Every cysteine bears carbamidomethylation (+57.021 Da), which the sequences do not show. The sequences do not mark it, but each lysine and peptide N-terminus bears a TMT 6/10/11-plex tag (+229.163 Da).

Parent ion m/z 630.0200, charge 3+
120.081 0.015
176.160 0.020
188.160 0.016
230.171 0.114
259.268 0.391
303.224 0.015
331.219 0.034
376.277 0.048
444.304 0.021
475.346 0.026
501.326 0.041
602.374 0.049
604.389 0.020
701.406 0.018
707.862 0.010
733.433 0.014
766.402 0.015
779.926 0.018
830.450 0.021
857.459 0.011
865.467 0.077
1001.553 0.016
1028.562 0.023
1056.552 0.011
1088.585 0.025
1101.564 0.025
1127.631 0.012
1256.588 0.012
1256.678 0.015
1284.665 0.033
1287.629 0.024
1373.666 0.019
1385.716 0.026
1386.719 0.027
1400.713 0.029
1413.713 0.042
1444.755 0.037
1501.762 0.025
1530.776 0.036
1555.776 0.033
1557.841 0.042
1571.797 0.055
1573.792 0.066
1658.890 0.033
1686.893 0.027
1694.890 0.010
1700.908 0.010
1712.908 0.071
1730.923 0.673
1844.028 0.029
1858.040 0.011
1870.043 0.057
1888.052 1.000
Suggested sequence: no reliable match
Observed mass: 1887.038 Da

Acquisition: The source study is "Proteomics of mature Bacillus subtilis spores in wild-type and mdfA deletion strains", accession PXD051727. The sample under study is from Bacillus subtilis PY79. Sample details: strain: PY79; material: mature spores; extract: high pH reversed-phase peptide fraction; fraction: 4. Digestion protease: trypsin. Spectrometer: Orbitrap Fusion.